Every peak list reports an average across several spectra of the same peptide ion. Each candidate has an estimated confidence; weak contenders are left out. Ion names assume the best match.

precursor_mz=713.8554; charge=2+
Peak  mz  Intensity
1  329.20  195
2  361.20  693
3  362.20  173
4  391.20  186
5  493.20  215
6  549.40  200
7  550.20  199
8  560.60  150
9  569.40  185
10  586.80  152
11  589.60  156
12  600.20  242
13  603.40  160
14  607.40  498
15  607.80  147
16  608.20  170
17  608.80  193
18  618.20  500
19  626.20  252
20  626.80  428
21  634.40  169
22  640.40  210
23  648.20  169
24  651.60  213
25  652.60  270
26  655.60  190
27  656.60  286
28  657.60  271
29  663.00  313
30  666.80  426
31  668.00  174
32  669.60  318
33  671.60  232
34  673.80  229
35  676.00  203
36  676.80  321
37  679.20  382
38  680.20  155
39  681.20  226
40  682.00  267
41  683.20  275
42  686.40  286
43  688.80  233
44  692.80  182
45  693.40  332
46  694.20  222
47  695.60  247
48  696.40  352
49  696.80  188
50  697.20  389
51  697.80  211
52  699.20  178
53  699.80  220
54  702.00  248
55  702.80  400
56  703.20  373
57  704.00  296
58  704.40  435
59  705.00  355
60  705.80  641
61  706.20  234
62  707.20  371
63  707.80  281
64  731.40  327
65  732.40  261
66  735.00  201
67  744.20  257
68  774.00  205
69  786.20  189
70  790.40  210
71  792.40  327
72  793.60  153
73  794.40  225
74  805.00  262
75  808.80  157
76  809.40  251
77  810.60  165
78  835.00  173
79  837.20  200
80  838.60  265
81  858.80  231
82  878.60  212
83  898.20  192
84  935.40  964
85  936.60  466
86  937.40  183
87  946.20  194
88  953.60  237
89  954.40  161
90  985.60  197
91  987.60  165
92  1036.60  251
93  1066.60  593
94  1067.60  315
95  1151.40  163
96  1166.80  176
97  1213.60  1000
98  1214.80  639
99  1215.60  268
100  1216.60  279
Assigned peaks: 391.20 = y3, 618.20 = y5, 731.40 = y6, 878.60 = y7, 935.40 = y8, 1066.60 = y9, 1213.60 = y10, 607.40 = y10++, 361.20 = b3, 549.40 = b5, 696.40 = b6, 809.40 = b7, 1036.60 = b9, 705.00 = parent-H2O++, 362.20 = b3 isotope, 810.60 = b7 isotope, 936.60 = y8 isotope, 1067.60 = y9 isotope
Ranked matches:
  NVFMGFLNLEDK - 0.99
PTMs: none
Chemical formula: C65H99N15O19S
Share of listed intensity explained: 27%
Bonds covered: 7 of 11
Stretches of unproven order: N1-V2, N8-L9, E10-K12

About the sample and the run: This one is from Danio rerio. Method used for fragmentation: CID. Low-resolution MS/MS; allow 0.5 m/z on fragment masses.